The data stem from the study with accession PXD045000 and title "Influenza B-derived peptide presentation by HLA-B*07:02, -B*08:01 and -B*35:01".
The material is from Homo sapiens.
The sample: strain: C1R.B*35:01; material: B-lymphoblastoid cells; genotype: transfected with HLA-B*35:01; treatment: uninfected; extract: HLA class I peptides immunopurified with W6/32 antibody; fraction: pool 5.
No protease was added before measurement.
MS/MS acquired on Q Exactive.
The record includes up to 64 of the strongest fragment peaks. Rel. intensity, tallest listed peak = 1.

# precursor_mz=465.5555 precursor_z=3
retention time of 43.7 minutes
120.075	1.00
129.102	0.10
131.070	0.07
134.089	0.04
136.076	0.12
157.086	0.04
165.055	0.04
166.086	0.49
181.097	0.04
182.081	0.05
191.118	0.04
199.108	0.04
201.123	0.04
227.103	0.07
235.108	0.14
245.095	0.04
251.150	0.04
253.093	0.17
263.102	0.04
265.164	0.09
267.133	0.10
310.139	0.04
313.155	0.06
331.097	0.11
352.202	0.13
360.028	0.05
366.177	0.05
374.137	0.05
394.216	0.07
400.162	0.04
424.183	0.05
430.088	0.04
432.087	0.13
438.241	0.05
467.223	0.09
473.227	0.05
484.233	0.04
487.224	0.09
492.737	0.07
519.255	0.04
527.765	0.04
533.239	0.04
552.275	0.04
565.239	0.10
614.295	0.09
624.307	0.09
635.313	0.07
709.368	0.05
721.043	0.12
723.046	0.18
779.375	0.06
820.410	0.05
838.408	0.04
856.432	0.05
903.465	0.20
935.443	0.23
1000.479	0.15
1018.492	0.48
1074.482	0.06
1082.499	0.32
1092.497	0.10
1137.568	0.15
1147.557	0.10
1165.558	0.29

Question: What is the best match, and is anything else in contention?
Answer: M(+15.99)PENKTIHDFF (very high, 99%)

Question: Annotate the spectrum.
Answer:
* 166.086 = y1
* 313.155 = y2
* 565.239 = y4
* 779.375 = y6
* 624.307 = y10++
* 245.095 = b2
* 374.137 = b3
* 484.233 = b8++
* 1082.499 = b9
* 181.097 = b2-CH4SO
* 310.139 = b3-CH4SO
* 424.183 = b4-CH4SO
* 552.275 = b5-CH4SO
* 903.465 = b8-CH4SO
* 1018.492 = b9-CH4SO
* 533.239 = b9-NH3++
* 1165.558 = b10-CH4SO

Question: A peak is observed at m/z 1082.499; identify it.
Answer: m/z 1082.499 is identified as b9, representing the first 9 residues (MPENKTIHD), charge 1+.